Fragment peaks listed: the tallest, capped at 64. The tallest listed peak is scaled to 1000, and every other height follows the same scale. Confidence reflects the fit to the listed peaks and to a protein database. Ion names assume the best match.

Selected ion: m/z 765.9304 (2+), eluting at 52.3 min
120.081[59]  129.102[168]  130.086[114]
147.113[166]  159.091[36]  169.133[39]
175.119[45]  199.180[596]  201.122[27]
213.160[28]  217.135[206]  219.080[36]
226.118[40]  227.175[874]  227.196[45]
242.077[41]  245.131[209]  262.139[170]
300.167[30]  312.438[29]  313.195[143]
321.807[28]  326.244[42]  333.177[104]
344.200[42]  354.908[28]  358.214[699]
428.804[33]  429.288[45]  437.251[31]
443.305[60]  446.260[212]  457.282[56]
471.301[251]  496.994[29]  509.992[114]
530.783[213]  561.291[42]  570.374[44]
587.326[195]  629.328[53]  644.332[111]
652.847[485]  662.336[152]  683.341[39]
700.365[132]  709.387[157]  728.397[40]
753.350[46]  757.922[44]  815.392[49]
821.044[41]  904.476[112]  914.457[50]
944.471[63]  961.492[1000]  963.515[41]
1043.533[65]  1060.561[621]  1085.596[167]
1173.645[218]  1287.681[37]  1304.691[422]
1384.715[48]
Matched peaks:
147.11	y1 +K
262.14	y2 +D
333.18	y3 +A
446.26	y4 +L
561.29	y5 +D
662.34	y6 +T
904.48	y8 +NK
961.49	y9 +G
1060.56	y10 +V
530.78	y10^2
1173.65	y11 +L
587.33	y11^2
1304.69	y12 +M
652.85	y12^2
709.39	y13^2 +I
227.18	b2 +II
358.21	b3 +M
471.30	b4 +L
570.37	b5 +V
1085.60	b10
129.10	y1-18
130.09	y1-17
644.33	y6-18
944.47	y9-17
1043.53	y10-17
199.18	a2
443.31	a4
213.16	LV internal
217.14	IM-28 internal
245.13	IM internal
300.17	GNK internal
344.20	MLV internal
457.28	IMLV internal
Peptide: IIMLVGNKTDLADK
P(correct): 99%
Theoretical neutral mass: 1529.8487 Da | Share of listed intensity explained: 84% | Bond coverage: 12 of 13 | Neutral mass: 1529.846 Da

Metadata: The sample was obtained from Homo sapiens. How were the ions fragmented? By HCD.